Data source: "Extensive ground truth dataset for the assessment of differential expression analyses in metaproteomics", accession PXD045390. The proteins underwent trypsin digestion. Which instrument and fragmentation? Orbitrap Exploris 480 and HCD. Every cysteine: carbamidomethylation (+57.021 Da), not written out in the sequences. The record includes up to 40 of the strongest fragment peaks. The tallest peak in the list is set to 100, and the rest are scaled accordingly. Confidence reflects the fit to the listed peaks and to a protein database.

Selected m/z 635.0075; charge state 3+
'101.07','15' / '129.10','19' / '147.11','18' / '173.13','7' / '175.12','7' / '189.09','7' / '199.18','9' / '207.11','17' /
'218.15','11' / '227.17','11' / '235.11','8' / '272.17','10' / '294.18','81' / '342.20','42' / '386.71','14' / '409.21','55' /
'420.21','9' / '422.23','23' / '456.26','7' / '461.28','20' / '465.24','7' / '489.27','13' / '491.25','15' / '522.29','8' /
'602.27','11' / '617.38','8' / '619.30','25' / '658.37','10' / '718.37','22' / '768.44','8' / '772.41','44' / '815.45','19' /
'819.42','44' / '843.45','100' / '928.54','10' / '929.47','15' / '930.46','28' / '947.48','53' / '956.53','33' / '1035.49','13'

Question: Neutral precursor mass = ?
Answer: 1902.001 Da, found by subtracting 1.00728 from the m/z and multiplying the difference by 3.

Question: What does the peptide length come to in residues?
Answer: Length: 18 residues.

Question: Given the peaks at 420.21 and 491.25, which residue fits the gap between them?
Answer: The gap comes to 71.04. The residue that fits is alanine (A), residue mass 71.04.

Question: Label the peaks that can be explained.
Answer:
147.11 → y1
218.15 → y2
420.21 → y4
491.25 → y5
619.30 → y6
718.37 → y7
819.42 → y8
947.48 → y9
658.37 → b6
772.41 → b7
386.71 → b7^2
843.45 → b8
422.23 → b8^2
956.53 → b9
129.10 → y1-H2O
602.27 → y6-NH3
929.47 → y9-H2O
930.46 → y9-NH3
465.24 → y9-H2O^2
175.12 → b3-H2O^2
815.45 → a8
928.54 → a9
207.11 → int YA-CO
235.11 → int YA
101.07 → imm(Q)

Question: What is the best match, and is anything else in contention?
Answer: RPIYAGNAIQTVQASDAK
Estimated confidence: high, 99%

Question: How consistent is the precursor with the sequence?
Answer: The error is +2.5 ppm relative to the theoretical m/z of 635.0059.

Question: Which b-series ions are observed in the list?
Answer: b6, b7, b8 and b9.

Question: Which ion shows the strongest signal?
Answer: The ion b8 gives the peak at m/z 843.45; it corresponds to the first 8 residues (RPIYAGNA), charge 1+.

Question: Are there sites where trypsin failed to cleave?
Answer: Zero missed sites.